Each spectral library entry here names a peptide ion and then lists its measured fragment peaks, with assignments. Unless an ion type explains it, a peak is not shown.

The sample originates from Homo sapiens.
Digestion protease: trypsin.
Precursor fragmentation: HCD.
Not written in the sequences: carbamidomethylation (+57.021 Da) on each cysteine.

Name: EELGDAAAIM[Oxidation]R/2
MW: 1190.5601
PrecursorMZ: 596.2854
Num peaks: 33
175.119 8 y1
231.097 22 a2
241.081 22 b2-H2O
244.093 5 internal GDA
259.092 67 b2
286.139 28 internal LGD
322.154 19 y2
354.165 27 b3-H2O
357.177 7 internal LGDA
371.239 4 y3-CH4SO
372.177 11 b3
411.187 9 b4-H2O
435.238 30 y3
442.277 8 y4-CH4SO
467.244 32 y9++
506.275 64 y4
513.314 9 y5-CH4SO
526.214 34 b5-H2O
577.312 71 y5
584.352 10 y6-CH4SO
587.281 9 precursor-H2O++
615.264 5 b6
648.348 63 y6
668.286 15 b7-H2O
686.301 6 b7
699.378 7 y7-CH4SO
739.319 6 b8-H2O
756.397 16 y8-CH4SO
763.375 34 y7
802.387 6 y8-H2O
820.397 100 y8
869.483 12 y9-CH4SO
933.482 50 y9
Conf.: 99%

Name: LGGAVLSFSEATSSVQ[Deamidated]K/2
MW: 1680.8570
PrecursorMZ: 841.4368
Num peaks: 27
171.112 3 b2
228.134 12 b3
271.176 12 a4
276.155 8 y2
285.156 23 internal GGAV
299.171 33 b4
341.216 3 internal GAVL
370.245 34 a5
398.239 66 b5
462.256 9 y4
483.327 17 a6
511.323 46 b6
549.287 8 y5
580.346 4 b7-H2O
598.357 8 b7
650.342 9 y6
721.375 15 y7
727.420 3 b8-H2O
745.425 11 b8
832.435 29 precursor-H2O++
850.417 18 y8
937.444 39 y9
1032.529 10 b11
1084.511 47 y10
1171.548 100 y11
1284.632 92 y12
1383.697 18 y13
Conf.: 99%